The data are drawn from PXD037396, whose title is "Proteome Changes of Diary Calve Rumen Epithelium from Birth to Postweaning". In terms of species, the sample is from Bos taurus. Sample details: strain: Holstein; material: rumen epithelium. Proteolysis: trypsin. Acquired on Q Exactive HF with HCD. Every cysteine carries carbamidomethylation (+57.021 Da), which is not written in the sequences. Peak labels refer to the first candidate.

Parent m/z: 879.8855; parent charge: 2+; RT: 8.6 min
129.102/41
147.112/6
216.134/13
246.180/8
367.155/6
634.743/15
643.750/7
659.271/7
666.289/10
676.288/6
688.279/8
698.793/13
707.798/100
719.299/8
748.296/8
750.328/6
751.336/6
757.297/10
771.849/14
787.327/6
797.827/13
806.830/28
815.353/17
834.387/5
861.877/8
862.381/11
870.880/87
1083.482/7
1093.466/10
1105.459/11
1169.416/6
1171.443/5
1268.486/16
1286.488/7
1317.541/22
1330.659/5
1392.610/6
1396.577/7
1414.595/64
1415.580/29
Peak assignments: y12 2+ at 707.798, precursor-H2O 2+ at 870.880, y12 at 1414.595, y1-H2O at 129.102, b14 2+ at 806.830, y11 at 1317.541, y14 2+ at 815.353, y13 2+ at 771.849, b14-H2O 2+ at 797.827, SK internal at 216.134, y12-H2O 2+ at 698.793, b13 2+ at 757.297, y5 at 666.289, b10 at 1093.466, y2 at 246.180, b13-H2O 2+ at 748.296, y11 2+ at 659.271, y12-H2O at 1396.577, y9 at 1083.482, b6 at 676.288, y1 at 147.112
Possible identities:
1) ESKPPDSSKDECMVK with a sodium ion in place of a proton (+21.982 Da); the site is not settled (0.90)